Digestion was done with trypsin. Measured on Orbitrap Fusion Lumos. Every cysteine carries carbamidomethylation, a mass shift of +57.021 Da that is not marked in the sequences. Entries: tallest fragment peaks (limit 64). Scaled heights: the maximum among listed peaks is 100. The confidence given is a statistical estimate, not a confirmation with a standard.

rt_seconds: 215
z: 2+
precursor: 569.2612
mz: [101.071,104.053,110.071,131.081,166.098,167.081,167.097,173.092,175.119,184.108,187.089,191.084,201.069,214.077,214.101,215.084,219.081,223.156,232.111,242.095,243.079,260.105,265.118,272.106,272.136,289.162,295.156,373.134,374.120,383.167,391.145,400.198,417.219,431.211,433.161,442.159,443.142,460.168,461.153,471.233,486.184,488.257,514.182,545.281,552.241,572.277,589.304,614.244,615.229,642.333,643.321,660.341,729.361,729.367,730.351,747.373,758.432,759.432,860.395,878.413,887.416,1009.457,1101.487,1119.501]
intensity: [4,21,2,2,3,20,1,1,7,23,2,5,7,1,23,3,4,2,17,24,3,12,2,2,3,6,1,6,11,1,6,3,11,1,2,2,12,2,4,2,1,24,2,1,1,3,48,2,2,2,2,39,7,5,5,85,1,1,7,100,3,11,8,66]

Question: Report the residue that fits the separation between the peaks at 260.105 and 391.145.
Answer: A residue mass of 131.040, that of methionine (M), matches the observed gap of 131.040.

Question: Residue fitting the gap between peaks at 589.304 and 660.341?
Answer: The residue mass of alanine (A) is 71.037, which matches the gap of 71.037.

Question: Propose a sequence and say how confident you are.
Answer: QMMSATAQNR, confident

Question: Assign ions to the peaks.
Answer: 101.071: a1, 104.053: imm M, 173.092: internal-AT, 175.119: y1, 191.084: internal-MS-CO, 201.069: internal-MS-H2O, 219.081: internal-MS, 232.111: a2, 242.095: b2-H2O, 243.079: b2-NH3, 260.105: b2, 272.136: y2-NH3, 289.162: y2, 295.156: y5++, 373.134: b3-H2O, 374.120: b3-NH3, 391.145: b3, 400.198: y3-NH3, 417.219: y3, 460.168: b4-H2O, 461.153: b4-NH3, 471.233: y4-NH3, 488.257: y4, 572.277: y5-NH3, 589.304: y5, 642.333: y6-H2O, 660.341: y6, 729.361: y7-H2O, 730.351: y7-NH3, 747.373: y7, 860.395: y8-H2O, 878.413: y8, 1009.457: y9

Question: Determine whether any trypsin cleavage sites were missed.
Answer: None.

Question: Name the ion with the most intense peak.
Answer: m/z 878.413 represents y8, namely the last 8 residues (MSATAQNR), charge 1+.

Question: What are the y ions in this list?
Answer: y1, y2, y3, y4, y5, y6, y7, y8 and y9.